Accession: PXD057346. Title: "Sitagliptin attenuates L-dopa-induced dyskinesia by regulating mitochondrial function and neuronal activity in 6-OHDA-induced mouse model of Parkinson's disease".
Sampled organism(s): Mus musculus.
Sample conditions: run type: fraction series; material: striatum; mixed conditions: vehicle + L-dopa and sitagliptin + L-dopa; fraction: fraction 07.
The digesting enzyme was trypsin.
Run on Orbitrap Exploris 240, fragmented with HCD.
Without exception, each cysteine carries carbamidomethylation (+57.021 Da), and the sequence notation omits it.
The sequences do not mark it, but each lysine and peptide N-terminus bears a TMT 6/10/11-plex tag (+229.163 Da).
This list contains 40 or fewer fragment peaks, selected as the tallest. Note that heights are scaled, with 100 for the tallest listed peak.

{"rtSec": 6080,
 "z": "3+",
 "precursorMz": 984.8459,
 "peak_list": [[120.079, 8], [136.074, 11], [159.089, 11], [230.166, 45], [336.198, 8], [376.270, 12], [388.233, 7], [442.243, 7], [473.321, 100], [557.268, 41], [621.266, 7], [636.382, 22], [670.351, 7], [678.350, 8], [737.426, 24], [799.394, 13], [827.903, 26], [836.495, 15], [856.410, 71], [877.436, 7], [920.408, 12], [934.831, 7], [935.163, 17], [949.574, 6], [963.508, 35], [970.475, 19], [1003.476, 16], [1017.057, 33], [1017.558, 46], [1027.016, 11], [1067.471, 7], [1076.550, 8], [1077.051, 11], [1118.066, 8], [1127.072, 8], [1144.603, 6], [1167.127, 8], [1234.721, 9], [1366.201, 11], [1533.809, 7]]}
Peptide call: M[+15.9949]EDIADFPVRPSDVWIVTYPK (99%)
Formula: C131[13C]8H212N28[15N]2O38S
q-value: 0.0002
Protein: Sulfotransferase 4A1 (Sult4a1, P63046)
Protein positions: 35-55
Taxon: Mus musculus
Measured neutral mass: 2951.516 Da
Fragment matches: y(2) (473.321), b(6)-CH4SO (856.410), y(15)++ iso1 (1017.558), tag ion (230.166), b(3)-CH4SO (557.268), p-CH4SO+++ (963.508), y(15)++ (1017.057), y(4) (737.426), y(3) (636.382), b(7)-CH4SO (1003.476), y(5) (836.495), b(6) (920.408), y(1) (376.270), immonium W (159.089), immonium Y (136.074), y(8) (1234.721), immonium F (120.079), b(3) (621.266), b(4)-CH4SO (670.351), b(7) (1067.471), b(2)-CH4SO (442.243), y(6) (949.574)